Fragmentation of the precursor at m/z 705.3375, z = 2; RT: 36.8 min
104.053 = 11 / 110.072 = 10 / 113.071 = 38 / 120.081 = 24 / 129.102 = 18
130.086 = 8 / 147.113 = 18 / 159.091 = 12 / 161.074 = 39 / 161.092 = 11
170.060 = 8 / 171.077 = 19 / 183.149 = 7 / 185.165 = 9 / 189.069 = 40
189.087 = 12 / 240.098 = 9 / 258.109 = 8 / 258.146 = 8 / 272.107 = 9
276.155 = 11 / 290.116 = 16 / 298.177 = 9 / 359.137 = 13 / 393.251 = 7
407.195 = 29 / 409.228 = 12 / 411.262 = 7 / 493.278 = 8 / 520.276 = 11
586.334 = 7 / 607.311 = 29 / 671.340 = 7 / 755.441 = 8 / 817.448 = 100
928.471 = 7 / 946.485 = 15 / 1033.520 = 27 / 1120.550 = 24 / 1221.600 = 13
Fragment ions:
147.113,y1 +K
276.155,y2 +E
407.195,y3 +M
520.276,y4 +I
607.311,y5 +S
817.448,y7 +PI
409.228,y7²⁺
946.485,y8 +E
1033.520,y9 +S
1120.550,y10 +S
1221.600,y11 +T
189.069,b2 +GM
290.116,b3 +T
129.102,y1-H2O
130.086,y1-NH3
258.146,y2-H2O
928.471,y8-H2O
272.107,b3-H2O
359.137,b4-H2O
161.074,a2
161.092,int(TS-CO)
171.077,int(TS-H2O)
189.087,int(TS)
298.177,int(PIS)
411.262,int(PISI)
671.340,int(PISIME)
104.053,imm(M)
Peptide matches:
* GMTSSEPISIMEK - 0.99
Precursor mass error: +1.9 ppm
Bonds covered: 10 of 12
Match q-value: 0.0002
Protein's organism: Homo sapiens
Order not fixed by the main ion series: G1-M2, P7-I8

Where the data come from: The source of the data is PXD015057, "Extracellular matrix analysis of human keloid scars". The material is from Homo sapiens. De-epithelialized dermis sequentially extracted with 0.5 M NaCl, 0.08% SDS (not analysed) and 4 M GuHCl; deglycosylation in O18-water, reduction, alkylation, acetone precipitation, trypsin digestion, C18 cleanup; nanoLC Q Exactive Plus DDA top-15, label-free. Proteolysis: trypsin.